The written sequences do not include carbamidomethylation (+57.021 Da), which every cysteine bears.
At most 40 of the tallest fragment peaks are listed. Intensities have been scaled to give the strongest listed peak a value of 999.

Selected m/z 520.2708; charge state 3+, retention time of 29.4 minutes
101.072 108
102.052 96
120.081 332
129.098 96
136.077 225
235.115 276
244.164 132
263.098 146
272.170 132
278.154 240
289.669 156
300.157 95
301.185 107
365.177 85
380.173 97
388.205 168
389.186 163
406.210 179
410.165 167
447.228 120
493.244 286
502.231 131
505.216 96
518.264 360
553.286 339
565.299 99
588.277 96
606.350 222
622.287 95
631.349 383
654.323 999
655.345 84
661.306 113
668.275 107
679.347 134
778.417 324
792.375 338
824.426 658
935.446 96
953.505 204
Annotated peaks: 101.07: imm(Q); 120.08: imm(F); 278.15: y2; 389.19: y3-NH3; 406.21: y3; 493.24: b4; 553.29: y4; 654.32: y5; 824.43: y7; 935.45: y8-H2O
Sequence: LNHQLEGLTFQMK [99%]
PTMs: none
Calculated monoisotopic mass: 1557.7973 Da
Error: -4.3 ppm
Bonds covered: 6 of 12
Precursor neutral mass: 1557.791 Da
Order taken from the database: L1-Q4, L5-E6, G7-L8, M12-K13

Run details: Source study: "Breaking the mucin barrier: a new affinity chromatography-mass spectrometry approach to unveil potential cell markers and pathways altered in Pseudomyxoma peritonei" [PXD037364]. The study covers Homo sapiens and Trypanosoma cruzi cruzi. Protein cleavage by trypsin. The mass spectrometer used for acquisition was TripleTOF 6600.